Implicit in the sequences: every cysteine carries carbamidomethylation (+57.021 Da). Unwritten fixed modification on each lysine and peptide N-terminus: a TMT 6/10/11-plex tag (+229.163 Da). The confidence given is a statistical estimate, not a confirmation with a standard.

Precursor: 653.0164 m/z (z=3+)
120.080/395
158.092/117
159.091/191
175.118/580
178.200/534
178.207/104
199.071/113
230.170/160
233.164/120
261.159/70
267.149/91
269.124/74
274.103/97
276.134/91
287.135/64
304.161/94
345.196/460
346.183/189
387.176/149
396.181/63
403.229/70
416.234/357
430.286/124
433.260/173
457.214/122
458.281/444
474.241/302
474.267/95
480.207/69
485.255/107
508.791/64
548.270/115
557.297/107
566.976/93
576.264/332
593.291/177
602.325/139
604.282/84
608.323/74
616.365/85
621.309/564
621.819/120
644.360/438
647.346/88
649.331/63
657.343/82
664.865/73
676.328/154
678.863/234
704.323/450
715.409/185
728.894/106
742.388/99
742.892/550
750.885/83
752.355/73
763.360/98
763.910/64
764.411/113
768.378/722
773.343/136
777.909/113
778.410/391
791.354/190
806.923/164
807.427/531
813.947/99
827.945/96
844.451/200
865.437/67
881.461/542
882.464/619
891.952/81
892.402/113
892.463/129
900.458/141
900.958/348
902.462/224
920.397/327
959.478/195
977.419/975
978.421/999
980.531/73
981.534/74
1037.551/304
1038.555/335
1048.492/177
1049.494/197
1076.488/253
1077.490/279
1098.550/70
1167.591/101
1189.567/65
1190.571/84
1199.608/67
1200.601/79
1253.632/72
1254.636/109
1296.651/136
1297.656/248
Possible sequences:
1. DIWPTRDEIQAVER	0.99
Mods: only the fixed ones
Elemental formula: C83[13C]4H138N23[15N]O27
Error: +0.3 ppm
Bond coverage: 11 of 13
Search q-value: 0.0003
Species: Mus musculus
Neutral mass: 1956.027 Da
Interpreted peaks: y1-NH3 158.092 | immonium W 159.091 | y1 175.118 | tag ion 230.170 | y2-NH3 287.135 | y2 304.161 | b1 345.196 | y3 403.229 | a2 430.286 | b2 458.281 | y4 474.267 | b7²⁺ 557.297 | y5 602.325 | a3 616.365 | b8²⁺ 621.819 | b3 644.360 | p-NH3³⁺ 647.346 | y11²⁺ 657.343 | y6 715.409 | b10²⁺ 742.388 | b11²⁺ 777.909 | y13²⁺ 806.923 | y7 844.451 | y8 959.478 | b6-NH3 981.534 | y9-NH3 1098.550 | y10-NH3 1199.608 | y10-NH3 M+1 1200.601 | y11-NH3 1296.651
Likely also present: GECQSEGVLFFQGNR, charge 3, m/z 652.99; its peaks: y3 346.183 | b2 416.234 | y4 474.241 | b3 576.264 | y5 621.309 | b4 704.323 | y6 768.378 | b5 791.354 | y7 881.461 | b6 920.397 | b7 977.419 | y8 980.531 | y9 1037.551 | b8 1076.488 | b9 1189.567 | y11 1253.632

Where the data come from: The origin of the sample is Mus musculus. Recorded for this sample: run type: fraction series; material: liver; genotype: Hlcs floxed; time: 24 h fasted; tmt mix: eGFP-injected control and iCre-injected Hlcs liver knockout; fraction: 15. Protease used: trypsin. Recorded with HCD fragmentation (instrument: Orbitrap Fusion Lumos).